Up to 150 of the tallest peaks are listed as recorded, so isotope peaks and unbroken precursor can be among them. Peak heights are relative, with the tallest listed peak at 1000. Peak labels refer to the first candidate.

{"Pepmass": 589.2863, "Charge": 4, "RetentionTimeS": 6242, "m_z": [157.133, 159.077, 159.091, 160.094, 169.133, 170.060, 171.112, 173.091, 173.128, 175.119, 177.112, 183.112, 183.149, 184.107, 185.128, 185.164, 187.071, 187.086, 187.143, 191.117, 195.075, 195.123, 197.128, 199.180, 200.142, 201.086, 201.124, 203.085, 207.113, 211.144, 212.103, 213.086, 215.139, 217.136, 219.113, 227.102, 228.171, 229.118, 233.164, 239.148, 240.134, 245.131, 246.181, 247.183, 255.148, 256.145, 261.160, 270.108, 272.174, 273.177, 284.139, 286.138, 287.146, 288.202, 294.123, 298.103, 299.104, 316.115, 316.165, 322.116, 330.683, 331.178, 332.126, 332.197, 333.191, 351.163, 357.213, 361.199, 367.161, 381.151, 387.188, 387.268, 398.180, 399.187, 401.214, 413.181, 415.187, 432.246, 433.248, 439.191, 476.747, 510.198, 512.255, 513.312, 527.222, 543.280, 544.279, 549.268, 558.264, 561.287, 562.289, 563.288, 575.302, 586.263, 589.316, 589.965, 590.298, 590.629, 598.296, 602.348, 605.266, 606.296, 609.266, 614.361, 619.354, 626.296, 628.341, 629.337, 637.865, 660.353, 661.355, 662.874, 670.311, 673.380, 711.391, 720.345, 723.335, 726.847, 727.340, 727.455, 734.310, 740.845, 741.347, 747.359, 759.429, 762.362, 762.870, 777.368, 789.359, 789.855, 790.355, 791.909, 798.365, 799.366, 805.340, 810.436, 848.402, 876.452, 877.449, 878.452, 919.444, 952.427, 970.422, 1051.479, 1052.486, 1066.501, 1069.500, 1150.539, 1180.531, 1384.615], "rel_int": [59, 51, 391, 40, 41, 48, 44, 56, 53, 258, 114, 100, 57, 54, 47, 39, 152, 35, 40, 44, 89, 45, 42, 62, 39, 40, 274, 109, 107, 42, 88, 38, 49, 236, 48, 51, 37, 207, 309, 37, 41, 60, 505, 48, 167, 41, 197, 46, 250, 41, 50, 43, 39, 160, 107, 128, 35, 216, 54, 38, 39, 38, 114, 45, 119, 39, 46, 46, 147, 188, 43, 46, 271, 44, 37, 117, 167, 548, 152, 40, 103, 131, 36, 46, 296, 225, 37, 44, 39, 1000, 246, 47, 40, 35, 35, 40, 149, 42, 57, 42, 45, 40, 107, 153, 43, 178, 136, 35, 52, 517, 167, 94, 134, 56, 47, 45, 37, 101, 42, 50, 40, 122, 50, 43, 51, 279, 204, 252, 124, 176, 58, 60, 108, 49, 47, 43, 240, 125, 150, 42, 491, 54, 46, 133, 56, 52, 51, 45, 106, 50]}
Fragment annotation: {"246.181": "y2", "432.246": "y4", "561.287": "y5", "660.353": "y6", "330.683": "y6++", "759.429": "y7", "747.359": "y20+++", "212.103": "b2", "398.180": "b3", "527.222": "b4", "626.296": "b5", "798.365": "b14++", "228.171": "y2-H2O", "357.213": "y3-H2O", "543.280": "y5-H2O", "195.075": "b2-NH3", "381.151": "b3-NH3", "510.198": "b4-NH3", "609.266": "b5-NH3", "789.359": "b14-H2O++", "789.855": "b14-NH3++", "184.107": "a2", "598.296": "a5", "286.138": "int VEG", "298.103": "int EGE-H2O", "316.115": "int EGE", "387.188": "int EGTV", "413.181": "int PWE", "439.191": "int AETH", "159.091": "imm. W", "160.094": "imm. W M+1", "247.183": "y2 M+1", "299.104": "int EGE-H2O M+1", "399.187": "b3 M+1", "433.248": "y4 M+1", "544.279": "y5-H2O M+1", "562.289": "y5 M+1", "563.288": "y5 M+2", "661.355": "y6 M+1", "790.355": "b14-NH3++ M+1"}
Hits:
1) NPWEVFAETHPEGTVVEGEVK (99%)
Modifications: none
Formula: C106H156N26O35
Calculated monoisotopic mass: 2353.1226 Da
Explained intensity: 41%
Protein's organism: Ruegeria pomeroyi

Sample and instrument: Species listed for the study: Alteromonas macleodii and Ruegeria pomeroyi DSS-3. The sample: strain: DSS-3; material: cells; medium: acetate. The proteins had been digested by trypsin. The spectra were recorded on Orbitrap Fusion.